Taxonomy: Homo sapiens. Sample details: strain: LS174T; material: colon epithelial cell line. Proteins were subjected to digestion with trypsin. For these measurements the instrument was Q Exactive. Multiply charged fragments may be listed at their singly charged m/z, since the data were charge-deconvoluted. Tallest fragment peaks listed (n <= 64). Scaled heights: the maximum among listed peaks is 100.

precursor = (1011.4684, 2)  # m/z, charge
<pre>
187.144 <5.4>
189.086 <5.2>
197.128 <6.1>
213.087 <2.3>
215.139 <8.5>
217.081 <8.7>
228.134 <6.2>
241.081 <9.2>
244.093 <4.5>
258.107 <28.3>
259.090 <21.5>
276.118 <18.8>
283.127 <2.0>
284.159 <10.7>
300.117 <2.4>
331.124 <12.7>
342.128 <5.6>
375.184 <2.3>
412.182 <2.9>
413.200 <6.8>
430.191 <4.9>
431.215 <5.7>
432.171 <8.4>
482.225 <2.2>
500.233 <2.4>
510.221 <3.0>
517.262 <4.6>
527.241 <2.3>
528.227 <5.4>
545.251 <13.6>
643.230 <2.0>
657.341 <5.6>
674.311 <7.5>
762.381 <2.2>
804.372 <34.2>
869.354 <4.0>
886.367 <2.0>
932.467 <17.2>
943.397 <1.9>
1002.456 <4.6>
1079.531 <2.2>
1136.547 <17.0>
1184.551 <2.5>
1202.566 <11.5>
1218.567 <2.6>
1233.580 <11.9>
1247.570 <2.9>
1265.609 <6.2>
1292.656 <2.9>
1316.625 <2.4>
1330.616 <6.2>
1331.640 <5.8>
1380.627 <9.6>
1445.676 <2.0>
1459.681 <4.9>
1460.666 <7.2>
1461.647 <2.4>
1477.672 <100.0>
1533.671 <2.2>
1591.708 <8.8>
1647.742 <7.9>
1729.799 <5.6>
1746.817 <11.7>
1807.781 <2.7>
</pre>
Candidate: ITSENPDEGFKPSSGTVQE - near certain, 99%
Modified residues: none
Elemental formula: C85H132N22O35
Calculated mass: 2020.9225 Da
Explained intensity: 85%
Cleavages seen: 11 of 18
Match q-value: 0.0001
Precursor neutral mass: 2020.922 Da
Order taken from the database: I1-T2, S3-E4, P12-T16, Q18-E19
Peak labels: {"276.118": "y2", "375.184": "y3", "804.372": "y8", "932.467": "y9", "1079.531": "y10", "1136.547": "y11", "1265.609": "y12", "1380.627": "y13", "1477.672": "y14", "1591.708": "y15", "1807.781": "y17", "215.139": "b2", "431.215": "b4", "545.251": "b5", "886.367": "b8", "943.397": "b9", "1218.567": "b11", "1647.742": "b16", "1746.817": "b17", "258.107": "y2-H2O", "259.090": "y2-NH3", "1247.570": "y12-H2O", "1459.681": "y14-H2O", "1460.666": "y14-NH3", "197.128": "b2-H2O", "284.159": "b3-H2O", "413.200": "b4-H2O", "527.241": "b5-H2O", "528.227": "b5-NH3", "869.354": "b8-NH3", "1729.799": "b17-NH3", "187.144": "a2", "517.262": "a5", "1002.456": "prec-H2O++", "189.086": "internal-TS", "213.087": "internal-PD", "217.081": "internal-SE", "228.134": "internal-VQ", "244.093": "internal-EN", "331.124": "internal-SEN", "342.128": "internal-PDE", "430.191": "internal-PSSGT", "432.171": "internal-TSEN", "674.311": "internal-PDEGFK"}